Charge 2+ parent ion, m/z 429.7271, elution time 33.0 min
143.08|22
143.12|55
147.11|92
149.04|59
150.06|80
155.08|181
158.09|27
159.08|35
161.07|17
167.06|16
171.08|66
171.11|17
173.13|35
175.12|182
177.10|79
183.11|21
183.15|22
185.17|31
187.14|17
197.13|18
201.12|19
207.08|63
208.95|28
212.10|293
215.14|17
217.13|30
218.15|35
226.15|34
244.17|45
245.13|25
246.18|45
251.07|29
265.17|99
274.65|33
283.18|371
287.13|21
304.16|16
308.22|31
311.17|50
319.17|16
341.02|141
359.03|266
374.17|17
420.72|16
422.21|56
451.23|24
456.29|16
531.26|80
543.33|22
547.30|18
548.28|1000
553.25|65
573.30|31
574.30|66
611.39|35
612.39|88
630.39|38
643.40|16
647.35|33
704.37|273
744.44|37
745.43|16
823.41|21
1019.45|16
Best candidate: GPGVPFQ[+0.9840]R [0.99]
PTMs: deamidation on Q7
Elemental formula: C39H59N11O11
Theoretical neutral mass: 857.4396 Da
Error: +0.1 ppm
Explained intensity: 56%
Bond coverage: 6 of 7
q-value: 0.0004
Organism: Homo sapiens
Residues the ladder does not order: G1-P2
Fragment ions: 155.08 is b2 | 158.09 is y1-NH3 | 175.12 is y1 | 197.13 is internal-VP | 212.10 is b3 | 217.13 is internal-PF-CO | 245.13 is internal-PF | 274.65 is y4^2+ | 283.18 is a4 | 287.13 is y2-NH3 | 304.16 is y2 | 311.17 is b4 | 374.17 is internal-PFQ[+0.9840] | 420.72 is parent-H2O^2+ | 451.23 is y3 | 531.26 is y4-NH3 | 548.28 is y4 | 647.35 is y5 | 704.37 is y6

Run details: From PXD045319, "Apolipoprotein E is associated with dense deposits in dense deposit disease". Species sampled: Homo sapiens. The sample: material: laser-microdissected glomeruli (FFPE kidney biopsy); clinical group: dense deposit disease. Cleaved with trypsin.